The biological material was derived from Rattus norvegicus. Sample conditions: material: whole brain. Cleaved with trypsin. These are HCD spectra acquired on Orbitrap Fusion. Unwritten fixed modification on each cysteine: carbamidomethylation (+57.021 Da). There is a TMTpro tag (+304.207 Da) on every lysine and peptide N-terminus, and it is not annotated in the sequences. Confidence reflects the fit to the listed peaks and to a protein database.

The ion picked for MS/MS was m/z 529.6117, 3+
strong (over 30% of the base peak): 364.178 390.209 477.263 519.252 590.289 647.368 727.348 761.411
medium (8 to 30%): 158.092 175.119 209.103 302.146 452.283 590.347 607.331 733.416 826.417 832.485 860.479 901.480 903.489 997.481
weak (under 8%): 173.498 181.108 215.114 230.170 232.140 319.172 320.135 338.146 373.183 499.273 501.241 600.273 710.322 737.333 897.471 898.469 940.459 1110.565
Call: GDLGNVHAEASGR, confident
PTMs: only the fixed ones; Theoretical neutral mass: 1585.8133 Da; Share of listed intensity explained: 89%; Bonds covered: 11 of 12; Protein match: Copper chaperone for superoxide dismutase (Ccs, Q9JK72); Species: Rattus norvegicus; Observed mass: 1585.813 Da; Order not shown by the fragments: G1-D2
Marked peaks: 590.289 [y6+], 761.411 [b5+], 727.348 [y7+], 477.263 [b2+], 364.178 [y7++], 519.252 [y5+], 647.368 [b4+], 390.209 [y4+], 860.479 [b6+], 175.119 [y1+], 209.103 [int. HA], 590.347 [b3+], 733.416 [a5+], 832.485 [a6+], 997.481 [y10+], 158.092 [y1-NH3+], 302.146 [y3-NH3+], 826.417 [y8+], 501.241 [y5-H2O+], 319.172 [y3+], 499.273 [b7++], 373.183 [y4-NH3+], 181.108 [int. HA-CO], 320.135 [int. HAE-H2O], 215.114 [y2-NH3+], 940.459 [y9+], 1110.565 [y11+], 338.146 [int. HAE], 710.322 [y7-NH3+], 232.140 [y2+]